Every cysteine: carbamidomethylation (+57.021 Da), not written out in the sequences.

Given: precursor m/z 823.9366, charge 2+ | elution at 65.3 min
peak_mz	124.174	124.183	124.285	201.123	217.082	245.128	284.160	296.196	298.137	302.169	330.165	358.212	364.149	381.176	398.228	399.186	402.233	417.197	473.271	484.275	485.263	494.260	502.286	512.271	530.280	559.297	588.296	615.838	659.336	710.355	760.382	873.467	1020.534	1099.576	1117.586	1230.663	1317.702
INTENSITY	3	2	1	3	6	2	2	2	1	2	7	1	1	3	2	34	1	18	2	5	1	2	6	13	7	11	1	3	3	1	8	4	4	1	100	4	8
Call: TDISLPFITADATGPK
Confidence: 0.99
PTMs: none; Elemental formula: C74H119N17O25; Calculated monoisotopic mass: 1645.8563 Da; Error: +1.4 ppm; Matched intensity: 91%; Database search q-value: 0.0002; From protein: Iron-sulfur cluster biogenesis chaperone, mitochondrial (ssc1, P22774); Protein positions: 322-337; Protein's organism: Schizosaccharomyces pombe; Precursor neutral mass: 1645.859 Da; Order taken from the database: T1-D2, T13-K16
Peaks accounted for:
  1117.586 y11
  399.186 b4-H2O
  417.197 b4
  512.271 b5-H2O
  559.297 y11++
  1317.702 y13
  760.382 y8
  330.165 b3
  530.280 b5
  217.082 b2
  502.286 a5
  873.467 y9
  1230.663 y12
  1020.534 y10
  615.838 y12++
  659.336 y7
  201.123 IS internal
  473.271 y5
  284.160 y3-NH3
  245.128 PF internal
  302.169 a3
  1099.576 y11-H2O
  588.296 y6
  402.233 y4
  358.212 LPF internal

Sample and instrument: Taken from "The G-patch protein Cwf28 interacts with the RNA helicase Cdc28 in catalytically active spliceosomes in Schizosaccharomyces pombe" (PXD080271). The analysed material came from Schizosaccharomyces pombe. Conditions of this sample: strain: h- cwf28-TAP::KanMX4; genotype: Cwf28 C-terminally TAP-tagged; material: tandem affinity purification eluate from cells; treatment: bait: Cwf28-TAP; medium: YE + 5S, 32 °C; extract: tandem affinity purification, tryptic digest. Proteins were digested with trypsin. The instrument in this experiment was LTQ Orbitrap Elite; ions were fragmented by HCD.